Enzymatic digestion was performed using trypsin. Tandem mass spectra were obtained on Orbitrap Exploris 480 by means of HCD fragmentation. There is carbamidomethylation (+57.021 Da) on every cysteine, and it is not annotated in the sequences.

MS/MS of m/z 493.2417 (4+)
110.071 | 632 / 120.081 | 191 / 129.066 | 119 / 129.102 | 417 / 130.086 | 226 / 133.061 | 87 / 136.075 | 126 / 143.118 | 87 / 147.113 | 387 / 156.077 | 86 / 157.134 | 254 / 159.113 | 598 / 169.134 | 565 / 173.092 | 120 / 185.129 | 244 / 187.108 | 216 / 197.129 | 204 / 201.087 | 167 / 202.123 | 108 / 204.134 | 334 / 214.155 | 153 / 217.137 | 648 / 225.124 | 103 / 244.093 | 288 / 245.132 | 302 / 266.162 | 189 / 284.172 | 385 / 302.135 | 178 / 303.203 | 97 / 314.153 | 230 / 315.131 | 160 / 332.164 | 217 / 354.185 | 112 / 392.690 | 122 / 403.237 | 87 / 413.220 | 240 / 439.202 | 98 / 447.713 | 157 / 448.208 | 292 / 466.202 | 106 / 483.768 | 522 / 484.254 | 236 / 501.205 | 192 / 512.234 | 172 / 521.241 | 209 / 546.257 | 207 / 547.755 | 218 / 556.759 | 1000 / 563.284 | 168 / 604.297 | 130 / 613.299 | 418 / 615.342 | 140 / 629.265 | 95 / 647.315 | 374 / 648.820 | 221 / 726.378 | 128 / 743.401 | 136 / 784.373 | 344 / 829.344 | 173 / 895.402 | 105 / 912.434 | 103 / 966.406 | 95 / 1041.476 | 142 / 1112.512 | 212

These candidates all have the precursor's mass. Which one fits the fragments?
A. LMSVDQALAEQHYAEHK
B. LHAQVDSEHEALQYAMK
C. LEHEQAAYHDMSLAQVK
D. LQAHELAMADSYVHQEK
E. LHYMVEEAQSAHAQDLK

Option: A; peptide: LMSVDQALAEQHYAEHK. b and y ion matches: 16 for A, 2 for B, 2 for C, 2 for D and 2 for E.

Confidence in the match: 99%
Labelled peaks: 110.07 imm H, 129.10 y_1-H2O, 130.09 y_1-NH3, 136.08 imm Y, 147.11 y_1, 157.13 AL-CO internal, 159.11 SV-CO internal, 173.09 AE-CO internal, 185.13 AL internal, 187.11 SV internal, 201.09 AE internal, 217.14 a_2, 244.09 DQ internal, 245.13 b_2, 266.16 y_2-H2O, 284.17 y_2, 302.14 SVD internal, 314.15 b_3-H2O, 315.13 DQA internal, 332.16 b_3, 392.69 y_6^2, 447.71 y_7-H2O^2, 448.21 y_7-NH3^2, 466.20 AEQH internal, 484.25 y_4, 512.23 y_8-H2O^2, 521.24 y_8^2, 546.26 b_5, 547.76 y_9-H2O^2, 556.76 y_9^2, 604.30 y_10-H2O^2, 613.30 y_10^2, 647.32 y_5, 648.82 y_11^2, 784.37 y_6, 895.40 y_7-NH3, 912.43 y_7, 1041.48 y_8, 1112.51 y_9